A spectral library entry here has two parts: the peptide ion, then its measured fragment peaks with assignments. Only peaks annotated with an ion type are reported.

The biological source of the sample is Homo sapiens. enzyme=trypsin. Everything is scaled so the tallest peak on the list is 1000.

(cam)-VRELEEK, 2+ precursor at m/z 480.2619
{258.146, 45} <y2-H2O>
{276.155, 123} <y2>
{425.215, 125} <b3-NH3>
{442.240, 292} <b3>
{471.255, 46} <prec-H2O 2+>
{528.280, 48} <int(RELE)>
{555.325, 434} <b4>
{656.376, 295} <a5>
{684.369, 1000} <b5>
{785.416, 430} <y6-H2O>
{803.425, 109} <y6>
{813.411, 577} <b6>
Posterior probability: 85%